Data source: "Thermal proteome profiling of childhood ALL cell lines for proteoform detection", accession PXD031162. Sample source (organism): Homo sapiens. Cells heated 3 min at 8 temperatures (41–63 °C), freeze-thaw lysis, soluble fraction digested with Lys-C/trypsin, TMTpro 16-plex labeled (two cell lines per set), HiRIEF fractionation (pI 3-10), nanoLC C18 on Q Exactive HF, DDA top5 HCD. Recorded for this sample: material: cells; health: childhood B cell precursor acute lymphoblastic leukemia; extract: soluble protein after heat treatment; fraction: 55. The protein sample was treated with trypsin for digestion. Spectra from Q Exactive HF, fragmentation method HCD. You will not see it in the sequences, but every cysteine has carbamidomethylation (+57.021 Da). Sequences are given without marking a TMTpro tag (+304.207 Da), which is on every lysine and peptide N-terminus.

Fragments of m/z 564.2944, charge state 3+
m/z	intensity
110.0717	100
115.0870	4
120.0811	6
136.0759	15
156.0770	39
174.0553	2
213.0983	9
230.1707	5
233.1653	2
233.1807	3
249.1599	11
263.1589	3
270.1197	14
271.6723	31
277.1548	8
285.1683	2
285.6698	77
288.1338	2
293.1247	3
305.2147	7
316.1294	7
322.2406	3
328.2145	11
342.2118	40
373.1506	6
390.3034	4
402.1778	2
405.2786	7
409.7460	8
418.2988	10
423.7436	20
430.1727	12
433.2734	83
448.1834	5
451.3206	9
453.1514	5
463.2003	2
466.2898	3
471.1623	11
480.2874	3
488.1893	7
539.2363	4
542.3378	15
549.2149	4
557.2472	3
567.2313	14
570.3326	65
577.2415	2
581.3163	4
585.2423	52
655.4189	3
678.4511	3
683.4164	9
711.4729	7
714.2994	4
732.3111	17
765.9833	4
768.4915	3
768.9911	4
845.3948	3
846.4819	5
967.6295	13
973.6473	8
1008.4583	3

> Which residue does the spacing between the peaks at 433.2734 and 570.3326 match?
The spacing of 137.0592 matches histidine (H), whose residue mass is 137.0589.

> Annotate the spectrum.
imm H (110.0717), b1 (433.2734), b2²⁺ (285.6698), b2 (570.3326), y5 (585.2423), b3²⁺ (342.2118), y1 (156.0770), b4²⁺ (423.7436), y6 (732.3111), a2 (542.3378), imm Y (136.0759), y3 (270.1197), PW[+31.9898]GG internal (430.1727), b3 (683.4164), y2 (213.0983), b2-NH3²⁺ (277.1548), tag ion (305.2147), a1 (405.2786), PW[+31.9898] internal (316.1294), y4 (488.1893), imm F (120.0811), PW[+31.9898]G internal (373.1506), b4 (846.4819), y7 (845.3948), y8 (1008.4583), y5²⁺ (293.1247), b5²⁺ (480.2874), a3 (655.4189), FPW[+31.9898] internal (463.2003), PW[+31.9898]-CO internal (288.1338)

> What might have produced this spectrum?
QHLYIFPW[+31.9898]GGH - probable, 90%

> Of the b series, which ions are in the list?
b1, b2, b3, b4 and b5.

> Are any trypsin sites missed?
No.

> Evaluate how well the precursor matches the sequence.
m/z (calc) = 564.2935; error = +1.5 ppm.